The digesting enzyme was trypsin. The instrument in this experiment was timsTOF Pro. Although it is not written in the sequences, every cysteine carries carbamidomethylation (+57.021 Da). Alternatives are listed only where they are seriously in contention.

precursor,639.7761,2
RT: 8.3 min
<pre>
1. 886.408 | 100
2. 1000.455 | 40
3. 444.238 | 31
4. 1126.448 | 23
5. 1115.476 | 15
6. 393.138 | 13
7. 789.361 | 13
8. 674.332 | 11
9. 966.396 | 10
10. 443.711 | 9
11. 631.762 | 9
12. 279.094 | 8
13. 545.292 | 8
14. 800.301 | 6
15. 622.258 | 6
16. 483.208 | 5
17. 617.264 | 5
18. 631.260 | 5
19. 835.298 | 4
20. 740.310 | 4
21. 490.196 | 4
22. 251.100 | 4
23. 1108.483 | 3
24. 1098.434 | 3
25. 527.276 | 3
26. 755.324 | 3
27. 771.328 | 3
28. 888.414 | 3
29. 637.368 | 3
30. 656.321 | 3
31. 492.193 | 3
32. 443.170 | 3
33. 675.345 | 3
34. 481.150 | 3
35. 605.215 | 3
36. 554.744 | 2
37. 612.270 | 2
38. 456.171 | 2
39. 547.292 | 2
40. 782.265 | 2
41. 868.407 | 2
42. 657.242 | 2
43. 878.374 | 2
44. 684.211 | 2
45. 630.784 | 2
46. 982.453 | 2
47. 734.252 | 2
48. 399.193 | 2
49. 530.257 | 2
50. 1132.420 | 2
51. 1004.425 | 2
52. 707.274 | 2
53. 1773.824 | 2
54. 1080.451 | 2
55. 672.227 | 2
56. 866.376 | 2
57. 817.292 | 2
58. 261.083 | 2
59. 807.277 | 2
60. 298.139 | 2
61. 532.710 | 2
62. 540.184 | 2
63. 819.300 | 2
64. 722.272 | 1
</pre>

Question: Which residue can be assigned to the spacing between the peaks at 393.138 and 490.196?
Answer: The interval measures 97.058 and matches proline (P), residue mass 97.053.

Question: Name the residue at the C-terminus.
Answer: Lysine (K).

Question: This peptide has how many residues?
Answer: It contains 11 residues.

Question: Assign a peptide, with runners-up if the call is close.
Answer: YDNPDETPAEK
Chance of being right: 0.99
Competing matches: -

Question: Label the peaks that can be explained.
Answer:
ion	m/z
y4	444.24
y5	545.29
y6	674.33
y7	789.36
y8	886.41
y8^2	443.71
y9	1000.46
y10	1115.48
b2	279.09
b3	393.14
b4	490.20
b5	605.22
b6	734.25
b7	835.30
b10	1132.42
y5-H2O	527.28
y6-H2O	656.32
y8-H2O	868.41
y9-H2O	982.45
y10-NH3	1098.43
b2-H2O	261.08
b7-H2O	817.29
a2	251.10
parent-H2O^2	630.78
parent-NH3^2	631.26
int PAE	298.14
int NPDE	456.17

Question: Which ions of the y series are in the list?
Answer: y4, y5, y6, y7, y8, y9 and y10.

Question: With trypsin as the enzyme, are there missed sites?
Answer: None were missed.

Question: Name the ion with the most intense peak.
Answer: m/z 886.408 = y8; the last 8 residues (PDETPAEK), charge 1+.